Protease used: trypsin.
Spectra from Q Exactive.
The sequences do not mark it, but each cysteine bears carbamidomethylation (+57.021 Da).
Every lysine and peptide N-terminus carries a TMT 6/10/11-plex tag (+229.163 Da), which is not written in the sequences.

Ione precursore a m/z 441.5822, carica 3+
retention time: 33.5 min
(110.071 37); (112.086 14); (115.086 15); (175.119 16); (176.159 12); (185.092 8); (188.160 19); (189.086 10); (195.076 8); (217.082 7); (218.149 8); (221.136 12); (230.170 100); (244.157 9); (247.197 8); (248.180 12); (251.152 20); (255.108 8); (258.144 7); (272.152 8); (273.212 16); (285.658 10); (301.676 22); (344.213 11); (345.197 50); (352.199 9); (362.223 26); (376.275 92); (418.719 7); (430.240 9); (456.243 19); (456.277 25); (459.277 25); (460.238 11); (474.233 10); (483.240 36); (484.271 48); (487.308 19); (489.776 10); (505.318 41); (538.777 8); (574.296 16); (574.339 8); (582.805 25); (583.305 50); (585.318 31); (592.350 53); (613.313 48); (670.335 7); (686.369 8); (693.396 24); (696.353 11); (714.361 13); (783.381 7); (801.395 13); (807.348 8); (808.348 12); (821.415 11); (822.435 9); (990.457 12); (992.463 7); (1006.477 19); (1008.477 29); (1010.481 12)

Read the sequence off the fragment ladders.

The neutral mass is 1321.725 Da for the 3+ precursor at m/z 441.5822.

y-ion ladder, read starting at the C-terminus, from H2O plus a proton (19.018):
y1 376.275: +357.257 = K(+229.16)
y2 505.318: +129.043 = E
y3 592.350: +87.032 = S
y4 693.396: +101.046 = T
y5 822.435: +129.039 = E
The last y ion falls 500.30 short of MH+, which corresponds to a gap that fits D + R, after taking off the terminal +229.16 (order open)

Reading, N- to C-terminus: (500.30 Da)ETSEK (unresolved stretches are given as masses).

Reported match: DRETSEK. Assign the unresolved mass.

500.30 Da is [TMT6plex]-DR, whose residues add up to 500.291.
Its calculated mass is 1321.724 Da, and the precursor gives 1321.725.

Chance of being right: 99%
Assignments:
112.086: imm R-NH3
230.170: cleaved tag
244.157: y2-H2O++
251.152: b2++
345.197: b1
376.275: y1
474.233: b6++
484.271: b2-NH3
487.308: y2-H2O
489.776: y6++
505.318: y2
574.339: y3-H2O
592.350: y3
613.313: b3-NH3
693.396: y4
714.361: b4-NH3
801.395: b5-NH3
822.435: y5